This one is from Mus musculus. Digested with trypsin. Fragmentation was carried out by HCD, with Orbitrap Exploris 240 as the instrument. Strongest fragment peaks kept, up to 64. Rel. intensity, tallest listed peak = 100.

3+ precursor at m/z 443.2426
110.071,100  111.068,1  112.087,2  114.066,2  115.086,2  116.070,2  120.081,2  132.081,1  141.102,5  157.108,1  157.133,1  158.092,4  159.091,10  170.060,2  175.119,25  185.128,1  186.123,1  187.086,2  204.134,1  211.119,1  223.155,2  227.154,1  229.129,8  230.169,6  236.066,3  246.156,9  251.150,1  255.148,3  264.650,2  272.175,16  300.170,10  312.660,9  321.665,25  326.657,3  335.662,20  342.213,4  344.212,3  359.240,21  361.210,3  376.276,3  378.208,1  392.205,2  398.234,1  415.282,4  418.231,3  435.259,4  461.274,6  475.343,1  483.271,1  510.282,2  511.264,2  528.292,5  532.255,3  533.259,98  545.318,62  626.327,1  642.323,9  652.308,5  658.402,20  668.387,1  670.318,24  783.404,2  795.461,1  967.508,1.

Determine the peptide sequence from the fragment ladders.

Precursor at m/z 443.2426 and 3+, hence neutral mass 1326.706 Da.

y series, reading in from the C-terminus, initial value water plus a proton (19.018):
y1 175.119: +156.101 = R
y2 246.156: +71.037 = A
y3 359.240: +113.084 = L/I
y4 545.318: +186.078 = W
y5 658.402: +113.084 = L/I
y6 795.461: +137.059 = H
y8 967.508: +172.047 = a gap (could be D + G, in either order)
Delta (MH+ - last y): 360.21 = M with the terminal +229.16

Beginning at a proton (1.007), read the b ions from the N-terminus:
b1 361.210: +360.203 = M with the terminal +229.16
b2 418.231: +57.021 = G
b3 533.259: +115.028 = D
b4 670.318: +137.059 = H
b5 783.404: +113.086 = L/I

This spectrum was matched to (+229.16)-MGDHLWIAR, which has a computed mass of 1326.707 Da. The ladders do not distinguish L from I.

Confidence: 99%
Peak assignments: 175.119 -> y1; 246.156 -> y2; 359.240 -> y3; 545.318 -> y4; 658.402 -> y5; 795.461 -> y6; 398.234 -> y6 2+; 967.508 -> y8; 361.210 -> b1; 418.231 -> b2; 533.259 -> b3; 670.318 -> b4; 335.662 -> b4 2+; 783.404 -> b5; 392.205 -> b5 2+; 157.108 -> y1-H2O; 158.092 -> y1-NH3; 229.129 -> y2-NH3; 342.213 -> y3-NH3; 528.292 -> y4-NH3; 264.650 -> y4-NH3 2+; 652.308 -> b4-H2O; 326.657 -> b4-H2O 2+; 642.323 -> a4; 157.133 -> internal-IA-CO; 185.128 -> internal-IA; 223.155 -> internal-HL-CO; 251.150 -> internal-HL; 272.175 -> internal-LW-CO; 300.170 -> internal-LW; 110.071 -> Imm-H; 112.087 -> Imm-R-NH3; 159.091 -> Imm-W; 230.169 -> whole tag